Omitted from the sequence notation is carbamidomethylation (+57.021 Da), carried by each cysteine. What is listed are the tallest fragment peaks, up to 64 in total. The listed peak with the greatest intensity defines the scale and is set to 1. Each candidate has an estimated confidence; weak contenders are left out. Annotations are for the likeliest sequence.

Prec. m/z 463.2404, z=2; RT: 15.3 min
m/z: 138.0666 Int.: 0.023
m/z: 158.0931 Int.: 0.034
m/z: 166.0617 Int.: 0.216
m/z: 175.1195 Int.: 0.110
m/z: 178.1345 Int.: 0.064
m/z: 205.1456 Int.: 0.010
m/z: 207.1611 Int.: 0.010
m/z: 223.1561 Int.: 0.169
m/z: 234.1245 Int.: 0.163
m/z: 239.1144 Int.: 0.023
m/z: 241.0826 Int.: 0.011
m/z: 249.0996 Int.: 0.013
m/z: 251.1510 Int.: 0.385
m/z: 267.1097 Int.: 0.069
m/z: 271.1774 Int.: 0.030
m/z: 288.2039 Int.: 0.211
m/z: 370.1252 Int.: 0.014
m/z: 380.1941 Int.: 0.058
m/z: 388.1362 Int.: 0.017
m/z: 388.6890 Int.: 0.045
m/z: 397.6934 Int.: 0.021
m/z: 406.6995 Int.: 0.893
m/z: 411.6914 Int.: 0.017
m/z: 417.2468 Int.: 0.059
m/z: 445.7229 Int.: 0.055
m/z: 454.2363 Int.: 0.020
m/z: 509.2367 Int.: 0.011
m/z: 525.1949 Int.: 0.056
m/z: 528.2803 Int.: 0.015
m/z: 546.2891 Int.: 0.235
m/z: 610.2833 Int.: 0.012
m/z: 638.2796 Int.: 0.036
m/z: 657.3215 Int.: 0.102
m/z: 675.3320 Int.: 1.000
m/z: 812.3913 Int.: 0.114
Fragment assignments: y1 +R = 175.12, y2 +L = 288.20, y3 +E = 417.25, y4 +E = 546.29, y5 +E = 675.33, y6 +H = 812.39, y6²⁺ = 406.70, b2 +LH = 251.15, b3 +E = 380.19, b4 +E = 509.24, b5 +E = 638.28, y1-NH3 = 158.09, y2-NH3 = 271.18, y4-H2O = 528.28, y5-H2O = 657.32, y6-H2O²⁺ = 397.69, a2 = 223.16, a5 = 610.28, p-H2O²⁺ = 454.24, internal HE-CO = 239.11, internal HE-H2O = 249.10, internal HE = 267.11, internal EEE-H2O = 370.13, internal EEE = 388.14, internal HEEE = 525.19
What it could be:
  LHEEELR [very high]
Chemical formula: C39H64N12O14
Calculated mass: 924.4665 Da
Cleavages seen: 6 of 6
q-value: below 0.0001
Taxon: Homo sapiens
Stretches of unproven order: none

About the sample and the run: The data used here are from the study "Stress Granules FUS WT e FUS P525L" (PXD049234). The biological material was derived from Homo sapiens. Sample conditions: material: stress granule immunoprecipitate; genotype: FUS wild type; treatment: anti-GFP pull-down (GFP-G3BP1); stress: sodium arsenite 0.5 mM. Cleaved with trypsin. MS2 spectra: HCD, acquired on Orbitrap Exploris 480.